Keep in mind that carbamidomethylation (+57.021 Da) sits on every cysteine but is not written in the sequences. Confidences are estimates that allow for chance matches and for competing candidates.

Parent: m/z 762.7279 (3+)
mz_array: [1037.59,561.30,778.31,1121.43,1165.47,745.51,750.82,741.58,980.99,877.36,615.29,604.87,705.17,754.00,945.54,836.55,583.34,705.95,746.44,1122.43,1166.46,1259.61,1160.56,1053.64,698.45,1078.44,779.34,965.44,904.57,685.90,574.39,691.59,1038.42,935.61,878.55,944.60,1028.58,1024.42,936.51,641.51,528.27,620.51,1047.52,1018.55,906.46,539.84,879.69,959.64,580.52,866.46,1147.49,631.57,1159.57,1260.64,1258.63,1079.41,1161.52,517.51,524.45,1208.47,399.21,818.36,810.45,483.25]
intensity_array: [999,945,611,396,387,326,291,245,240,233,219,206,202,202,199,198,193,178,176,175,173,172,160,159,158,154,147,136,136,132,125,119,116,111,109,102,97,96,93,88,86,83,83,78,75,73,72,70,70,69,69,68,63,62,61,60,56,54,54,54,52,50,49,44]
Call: IVLAGDHMQLSPFVYSEFAR[Label:13C(6)]
Estimated confidence: 99%
Modifications: a heavy SILAC label on R20
Chemical formula: C99[13C]6H158N26O29S
Bond coverage: 13 of 19
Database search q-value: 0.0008
Protein match: Probable helicase with zinc finger domain (HELZ, P42694)
Residues: 817-836
Species: Homo sapiens
Precursor neutral mass: 2285.162 Da
Assigned peaks:
1037.59	y18++
561.30	y9++
778.31	y6
1121.43	y9
1165.47	b11
980.99	y17++
877.36	y7
615.29	y5
604.87	y10++
705.17	b13++
945.54	y16++
836.55	b15++
583.34	b11++
1122.43	y9 iso1
1166.46	b11 iso1
1053.64	b19++
1078.44	b10
779.34	y6 iso1
965.44	b9
574.39	b11-H2O++
935.61	b17-H2O++
878.55	y7 iso1
944.60	b17++
1028.58	y18-H2O++
1024.42	y8
528.27	y4
539.84	b10++
1147.49	b11-H2O
1079.41	b10 iso1
1208.47	y10
399.21	y3
483.25	b9++

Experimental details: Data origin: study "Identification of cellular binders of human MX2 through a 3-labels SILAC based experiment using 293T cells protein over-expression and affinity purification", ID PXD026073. Sample origin: Homo sapiens. The study searches for cellular proteins that bind the interferon-induced antiviral protein MX2 in human 293T cells. Tagged MX2, MX1, the MX2 R11-13A mutant, GFP or GFP fused to the MX2 amino-terminal domain, or empty vector were over-expressed in cells labelled by 3-plex SILAC, affinity purified, pooled and compared by binding protein ratios. Sample conditions: strain: 293T; material: cell lysate; extract: streptavidin affinity purification. The peptides come from proteins digested with trypsin. Instrument = LTQ Orbitrap Velos. Expect fragment mass errors of up to 0.5 m/z.